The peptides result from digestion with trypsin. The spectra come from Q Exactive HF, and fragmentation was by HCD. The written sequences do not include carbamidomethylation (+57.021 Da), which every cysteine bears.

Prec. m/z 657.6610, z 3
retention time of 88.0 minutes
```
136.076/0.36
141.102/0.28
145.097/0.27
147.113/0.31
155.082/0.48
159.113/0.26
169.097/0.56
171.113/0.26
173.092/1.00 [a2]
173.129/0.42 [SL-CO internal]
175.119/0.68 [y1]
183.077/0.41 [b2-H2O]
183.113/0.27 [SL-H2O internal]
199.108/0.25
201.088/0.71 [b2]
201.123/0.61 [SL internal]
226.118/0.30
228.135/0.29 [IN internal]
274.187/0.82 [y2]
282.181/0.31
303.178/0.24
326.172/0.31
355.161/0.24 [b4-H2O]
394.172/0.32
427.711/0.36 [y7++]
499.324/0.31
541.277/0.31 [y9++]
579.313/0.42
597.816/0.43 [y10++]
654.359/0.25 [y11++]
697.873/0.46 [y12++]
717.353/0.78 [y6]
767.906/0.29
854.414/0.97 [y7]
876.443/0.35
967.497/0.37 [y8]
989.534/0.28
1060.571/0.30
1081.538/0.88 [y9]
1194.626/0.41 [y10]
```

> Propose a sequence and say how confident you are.
EAATGM[+15.9949]SLINLHNEAEVR
Estimated confidence: almost certain, 99%

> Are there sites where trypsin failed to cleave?
Zero.